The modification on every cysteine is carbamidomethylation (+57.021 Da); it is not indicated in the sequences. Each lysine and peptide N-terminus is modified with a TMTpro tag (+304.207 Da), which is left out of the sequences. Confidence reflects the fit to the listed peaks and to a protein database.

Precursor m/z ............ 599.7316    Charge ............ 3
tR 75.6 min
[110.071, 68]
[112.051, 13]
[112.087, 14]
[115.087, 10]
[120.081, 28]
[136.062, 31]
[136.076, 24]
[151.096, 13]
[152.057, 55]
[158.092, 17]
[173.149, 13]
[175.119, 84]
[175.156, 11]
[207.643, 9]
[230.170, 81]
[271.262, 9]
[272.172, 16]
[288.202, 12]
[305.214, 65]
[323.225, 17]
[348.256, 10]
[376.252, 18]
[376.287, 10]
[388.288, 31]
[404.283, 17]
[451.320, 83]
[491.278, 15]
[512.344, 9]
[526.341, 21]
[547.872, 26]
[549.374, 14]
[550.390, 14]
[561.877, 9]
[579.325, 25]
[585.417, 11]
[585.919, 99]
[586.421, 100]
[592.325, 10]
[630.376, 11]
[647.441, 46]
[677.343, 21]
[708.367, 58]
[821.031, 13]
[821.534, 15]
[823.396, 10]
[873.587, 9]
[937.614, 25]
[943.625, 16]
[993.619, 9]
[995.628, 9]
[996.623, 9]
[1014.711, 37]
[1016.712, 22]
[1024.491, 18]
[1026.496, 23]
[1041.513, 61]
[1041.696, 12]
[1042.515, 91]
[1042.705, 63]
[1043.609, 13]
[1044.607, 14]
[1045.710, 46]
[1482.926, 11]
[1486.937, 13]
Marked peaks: y_1 +K at 451.320, y_2 +V at 550.390, y_3 +P at 647.441, b_1 +V at 404.283, b_4++ +KTN at 526.341, a_1 at 376.287, intact tag at 305.214
Peptide: VKTNVPVK (confidence 0.90)
Modified residues: only the fixed ones; Calculated mass: 1796.1705 Da; Share of listed intensity explained: 14%; Bonds covered: 5 of 7; Protein: RNA-binding protein Raly (RALY, Q9UKM9); Stretches of unproven order: K2-N4

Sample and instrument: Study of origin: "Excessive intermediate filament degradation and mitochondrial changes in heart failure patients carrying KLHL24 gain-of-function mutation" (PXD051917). Sample from Homo sapiens. Protease: trypsin. Data were collected with HCD fragmentation on Orbitrap Exploris 480.